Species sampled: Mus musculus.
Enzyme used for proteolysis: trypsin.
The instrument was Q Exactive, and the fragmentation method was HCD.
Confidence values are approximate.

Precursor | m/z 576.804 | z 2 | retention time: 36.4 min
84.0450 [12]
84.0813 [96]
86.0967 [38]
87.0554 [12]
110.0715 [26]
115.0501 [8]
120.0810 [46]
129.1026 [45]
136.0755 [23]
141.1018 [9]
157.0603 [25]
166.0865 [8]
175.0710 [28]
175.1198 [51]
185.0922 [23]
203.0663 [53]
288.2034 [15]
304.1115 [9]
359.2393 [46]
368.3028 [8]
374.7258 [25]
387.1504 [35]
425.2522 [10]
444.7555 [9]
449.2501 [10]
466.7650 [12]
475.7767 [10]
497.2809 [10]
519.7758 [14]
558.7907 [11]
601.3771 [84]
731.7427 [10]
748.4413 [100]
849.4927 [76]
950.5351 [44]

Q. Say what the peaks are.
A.
mz,ion
175.1198,y1 +R
288.2034,y2 +L
359.2393,y3 +A
601.3771,y4 +K(+114.04)
748.4413,y5 +F
374.7258,y5^2+
849.4927,y6 +T
425.2522,y6^2+
950.5351,y7 +T
475.7767,y7^2+
203.0663,b2 +SD
304.1115,b3 +T
466.7650,y7-18^2+
387.1504,b4-18
175.0710,a2
86.0967,immonium L/I
120.0810,immonium F

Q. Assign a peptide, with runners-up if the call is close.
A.
#1 SDTTFK(+114.04)ALR (secure)

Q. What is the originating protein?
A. F-actin-capping protein subunit alpha-1 (Capza1, P47753), residues 251 to 259 (other genes whose proteins hold it: 1).

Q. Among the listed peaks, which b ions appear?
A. b2 and b3.